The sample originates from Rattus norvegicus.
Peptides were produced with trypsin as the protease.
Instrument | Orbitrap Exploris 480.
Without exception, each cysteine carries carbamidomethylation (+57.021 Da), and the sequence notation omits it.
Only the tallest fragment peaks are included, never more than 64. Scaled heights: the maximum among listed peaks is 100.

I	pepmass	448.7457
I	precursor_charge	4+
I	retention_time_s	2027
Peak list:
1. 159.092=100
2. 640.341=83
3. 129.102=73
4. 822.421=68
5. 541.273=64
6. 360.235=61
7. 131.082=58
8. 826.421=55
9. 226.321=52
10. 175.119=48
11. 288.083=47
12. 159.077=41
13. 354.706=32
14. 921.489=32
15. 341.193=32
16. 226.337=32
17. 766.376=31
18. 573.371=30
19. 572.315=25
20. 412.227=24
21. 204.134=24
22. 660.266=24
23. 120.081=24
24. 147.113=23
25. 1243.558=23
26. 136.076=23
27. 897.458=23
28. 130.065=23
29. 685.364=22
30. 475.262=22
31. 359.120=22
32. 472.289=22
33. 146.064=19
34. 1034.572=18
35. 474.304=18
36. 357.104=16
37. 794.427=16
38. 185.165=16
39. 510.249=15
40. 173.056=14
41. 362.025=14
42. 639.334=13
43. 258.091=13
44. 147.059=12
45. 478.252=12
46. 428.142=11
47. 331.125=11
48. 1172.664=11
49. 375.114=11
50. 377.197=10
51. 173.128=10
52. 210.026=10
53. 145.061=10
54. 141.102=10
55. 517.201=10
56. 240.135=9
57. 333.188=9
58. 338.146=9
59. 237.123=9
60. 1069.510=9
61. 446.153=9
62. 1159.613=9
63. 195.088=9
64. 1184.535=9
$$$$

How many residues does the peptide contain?
It has 15 residues.

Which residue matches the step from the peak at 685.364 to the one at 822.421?
Between the peaks lies a gap of 137.057, matching histidine (H), for which the residue mass is 137.059.

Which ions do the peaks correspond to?
y1 +R (175.12) | y3 +GK (360.24) | y4 +D (475.26) | y4^3+ (159.09) | y5 +P (572.32) | b6 (685.36) | b7 +H (822.42) | b8 +V (921.49) | b9 +I (1034.57) | b12^3+ +WPD (478.25) | b2-NH3^2+ (120.08) | a7 (794.43)

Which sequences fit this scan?
VRSQVDHVIWPDGKR
ID confidence: 99%
Other candidates: none

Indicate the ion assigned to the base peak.
The ion y4^3+ accounts for m/z 159.092: the last 4 residues (DGKR), charge 3+.